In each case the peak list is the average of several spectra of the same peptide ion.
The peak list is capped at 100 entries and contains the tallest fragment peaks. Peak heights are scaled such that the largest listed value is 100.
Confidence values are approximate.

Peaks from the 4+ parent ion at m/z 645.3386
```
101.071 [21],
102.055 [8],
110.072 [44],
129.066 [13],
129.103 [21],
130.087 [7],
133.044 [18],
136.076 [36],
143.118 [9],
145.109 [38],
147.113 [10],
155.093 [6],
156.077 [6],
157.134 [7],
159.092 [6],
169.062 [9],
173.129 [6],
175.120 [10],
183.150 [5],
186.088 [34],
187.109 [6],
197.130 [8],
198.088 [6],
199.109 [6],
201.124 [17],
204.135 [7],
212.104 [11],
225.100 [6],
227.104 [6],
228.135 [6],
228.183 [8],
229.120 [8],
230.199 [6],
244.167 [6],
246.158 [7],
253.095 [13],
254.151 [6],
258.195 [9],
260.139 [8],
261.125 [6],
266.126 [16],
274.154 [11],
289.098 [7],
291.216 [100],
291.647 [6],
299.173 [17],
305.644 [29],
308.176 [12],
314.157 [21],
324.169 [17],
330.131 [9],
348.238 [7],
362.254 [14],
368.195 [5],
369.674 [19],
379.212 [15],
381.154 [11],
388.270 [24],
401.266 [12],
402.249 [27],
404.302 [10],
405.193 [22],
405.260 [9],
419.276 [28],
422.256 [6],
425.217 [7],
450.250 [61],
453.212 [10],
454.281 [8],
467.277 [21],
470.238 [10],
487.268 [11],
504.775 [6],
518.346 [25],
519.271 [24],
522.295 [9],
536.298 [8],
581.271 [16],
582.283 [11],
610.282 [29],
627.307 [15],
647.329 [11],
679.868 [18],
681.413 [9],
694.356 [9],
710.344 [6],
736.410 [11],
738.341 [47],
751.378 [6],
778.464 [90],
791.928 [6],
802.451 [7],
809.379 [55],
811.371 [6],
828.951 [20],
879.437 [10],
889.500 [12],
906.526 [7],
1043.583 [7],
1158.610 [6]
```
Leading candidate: [+144.1021]-YAAC[+57.0215]QAIGQISLDHQPYVQK[+144.1021] 0.99
Elemental formula: C109[13C]6H180N30[15N]2O33S
Calculated monoisotopic mass: 2577.3253 Da
Matched intensity: 61%
Bond coverage: 17 of 19
Order taken from the database: G8-Q9, S11-L12
Fragment matches: 101.071 immonium Q, 110.072 immonium H, 133.044 immonium C(cam), 136.076 immonium Y, 145.109 cleaved tag, 173.129 internal IS-28, 186.088 internal GQ, 201.124 internal IS, 225.100 internal DH-28, 228.135 internal VQ, 229.120 internal LD, 253.095 internal DH, 261.125 internal PY, 266.126 internal HQ, 289.098 internal C[+57.0215]Q, 291.216 y1, 299.173 internal IGQ, 308.176 b1, 379.212 b2, 381.154 internal DHQ, 401.266 y2-18, 402.249 y2-17, 419.276 y2, 422.256 a3, 450.250 b3, 453.212 internal SLDH, 518.346 y3, 522.295 y7(2+), 582.283 a4, 610.282 b4, 679.868 y10(2+), 681.413 y4, 710.344 a5, 736.410 y11(2+), 738.341 b5, 778.464 y5, 791.928 y12-17(2+), 809.379 b6, 828.951 y13(2+), 889.500 y6-17, 906.526 y6, 1043.583 y7, 1158.610 y8

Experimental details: The sample derives from Plasmodium falciparum. Acquired with HCD fragmentation.